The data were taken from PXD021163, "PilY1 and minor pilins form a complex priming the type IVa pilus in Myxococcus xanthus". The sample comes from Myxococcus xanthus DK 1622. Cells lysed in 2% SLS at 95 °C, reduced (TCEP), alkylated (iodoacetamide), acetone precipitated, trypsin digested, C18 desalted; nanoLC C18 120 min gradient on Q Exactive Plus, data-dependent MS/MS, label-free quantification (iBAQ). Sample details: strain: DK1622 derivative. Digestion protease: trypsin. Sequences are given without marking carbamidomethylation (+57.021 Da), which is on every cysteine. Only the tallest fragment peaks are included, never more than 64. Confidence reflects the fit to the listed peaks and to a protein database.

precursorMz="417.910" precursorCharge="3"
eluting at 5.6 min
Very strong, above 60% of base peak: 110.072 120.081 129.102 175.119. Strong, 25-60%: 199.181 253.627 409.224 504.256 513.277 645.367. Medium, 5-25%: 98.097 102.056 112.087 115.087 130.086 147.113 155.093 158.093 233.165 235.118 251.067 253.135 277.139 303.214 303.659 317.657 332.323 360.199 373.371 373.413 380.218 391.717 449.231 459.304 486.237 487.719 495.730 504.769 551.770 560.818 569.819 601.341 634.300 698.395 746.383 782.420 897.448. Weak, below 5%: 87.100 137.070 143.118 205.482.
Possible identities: {"LLKDHGEGVKR": "secure, 99%"}
PTMs: none
Chemical formula: C54H94N18O16
Theoretical neutral mass: 1250.7095 Da
Matched intensity: 41%
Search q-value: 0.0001
From protein: DNA helicase (MXAN_5972, Q1CZR6)
Fragment matches:
175.119 → y1
303.214 → y2
459.304 → y4
645.367 → y6
782.420 → y7
391.717 → y7^2+
897.448 → y8
449.231 → y8^2+
513.277 → y9^2+
569.819 → y10^2+
380.218 → y10^3+
158.093 → y1-NH3
504.769 → y9-NH3^2+
560.818 → y10-H2O^2+
199.181 → a2
102.056 → E immonium
110.072 → H immonium
112.087 → R-NH3 immonium